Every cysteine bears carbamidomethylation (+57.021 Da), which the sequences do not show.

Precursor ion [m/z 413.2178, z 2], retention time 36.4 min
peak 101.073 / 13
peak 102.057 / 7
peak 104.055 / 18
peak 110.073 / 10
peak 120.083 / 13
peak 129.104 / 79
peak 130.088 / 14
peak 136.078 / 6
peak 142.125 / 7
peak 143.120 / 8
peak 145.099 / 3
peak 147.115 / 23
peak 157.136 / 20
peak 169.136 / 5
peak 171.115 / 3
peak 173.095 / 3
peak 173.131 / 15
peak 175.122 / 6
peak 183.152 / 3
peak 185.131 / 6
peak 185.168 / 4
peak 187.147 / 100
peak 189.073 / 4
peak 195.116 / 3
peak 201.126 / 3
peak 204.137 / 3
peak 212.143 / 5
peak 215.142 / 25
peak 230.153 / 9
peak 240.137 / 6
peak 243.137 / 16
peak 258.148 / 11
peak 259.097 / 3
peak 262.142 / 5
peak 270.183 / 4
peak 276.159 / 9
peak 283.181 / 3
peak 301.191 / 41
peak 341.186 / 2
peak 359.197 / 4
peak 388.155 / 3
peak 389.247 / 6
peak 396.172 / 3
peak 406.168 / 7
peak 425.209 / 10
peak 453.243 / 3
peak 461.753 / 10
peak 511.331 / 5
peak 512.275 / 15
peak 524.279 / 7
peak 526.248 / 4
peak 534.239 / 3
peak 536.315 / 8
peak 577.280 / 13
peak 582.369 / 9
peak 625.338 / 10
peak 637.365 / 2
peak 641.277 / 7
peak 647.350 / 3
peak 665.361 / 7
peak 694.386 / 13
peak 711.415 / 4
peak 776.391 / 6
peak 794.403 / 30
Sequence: MGIVYDK [very likely]
Formula: C37H60N8O11S; Calculated mass: 824.4102 Da; Precursor mass error: +13.1 ppm; Matched intensity: 26%; Source protein: P-type Cu(+) transporter (RAK27_17005, A0AAW9JU17); Order taken from the database: none
Fragment matches:
  104.055 imm M
  129.104 y1-H2O
  130.088 y1-NH3
  136.078 imm Y
  147.115 y1
  189.073 b2
  262.142 y2
  425.209 y3
  524.279 y4
  637.365 y5
  694.386 y6
Likely co-fragmented peptide: IEAPIPGK (2+), giving y2 204.137, b2 243.137, y3 301.191, y5 511.331, y6 582.369, y7 711.415

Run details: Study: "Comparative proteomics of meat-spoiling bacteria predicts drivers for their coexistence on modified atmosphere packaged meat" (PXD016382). Recorded for this sample: material: bacterial cells; medium: meat simulation medium; time: exponential growth phase. The proteins had been digested by trypsin. These are HCD spectra acquired on Q Exactive HF-X.